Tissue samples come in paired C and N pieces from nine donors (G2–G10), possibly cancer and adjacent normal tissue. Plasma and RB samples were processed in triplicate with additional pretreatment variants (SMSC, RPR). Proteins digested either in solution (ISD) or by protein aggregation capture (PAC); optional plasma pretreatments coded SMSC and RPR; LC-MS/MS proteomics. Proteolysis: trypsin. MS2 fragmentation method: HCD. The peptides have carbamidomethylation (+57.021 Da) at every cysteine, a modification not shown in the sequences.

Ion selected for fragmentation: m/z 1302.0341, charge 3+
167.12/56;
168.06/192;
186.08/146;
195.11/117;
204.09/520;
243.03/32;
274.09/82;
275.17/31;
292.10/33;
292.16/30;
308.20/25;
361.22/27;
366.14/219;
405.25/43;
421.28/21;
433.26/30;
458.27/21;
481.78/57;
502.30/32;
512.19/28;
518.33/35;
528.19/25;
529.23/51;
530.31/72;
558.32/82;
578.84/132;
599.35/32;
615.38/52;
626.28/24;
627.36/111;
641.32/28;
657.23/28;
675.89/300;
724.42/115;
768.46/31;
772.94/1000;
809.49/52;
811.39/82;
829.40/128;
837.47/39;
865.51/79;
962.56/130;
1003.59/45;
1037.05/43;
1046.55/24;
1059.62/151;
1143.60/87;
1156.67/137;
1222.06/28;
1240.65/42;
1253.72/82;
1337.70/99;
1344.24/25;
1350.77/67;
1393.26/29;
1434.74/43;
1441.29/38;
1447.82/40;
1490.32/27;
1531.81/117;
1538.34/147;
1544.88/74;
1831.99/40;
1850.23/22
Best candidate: ALEQQASTPPPPPPPPLLPGSSAEPPPPPPPPPLPSVGAK 90%
PTMs: none; Formula: C182H283N43O52; Mass error: -0.4 ppm; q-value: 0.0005
Fragment assignments:
167.12  b2-H2O
195.11  int. PP
275.17  y3
292.16  int. PPP
308.20  int. PPL
405.25  int. PPPL
421.28  int. PPLL
433.26  y9^2+
481.78  y10^2+
502.30  int. PPPPL
518.33  int. PPPLL
529.23  int. PGSSAE
530.31  y11^2+
558.32  y6
578.84  y12^2+
599.35  int. PPPPPL
615.38  int. PPPPLL
627.36  y13^2+
641.32  b6
675.89  y14^2+
724.42  y15^2+
768.46  y8
772.94  y16^2+
811.39  b8-H2O
829.40  b8
837.47  y17^2+
865.51  y9
962.56  y10
1037.05  y22^2+
1059.62  y11
1156.67  y12
1240.65  y38^3+
1253.72  y13
1344.24  y28^2+
1350.77  y14
1441.29  y30^2+
1447.82  y15
1538.34  y32^2+
1544.88  y16
1831.99  b18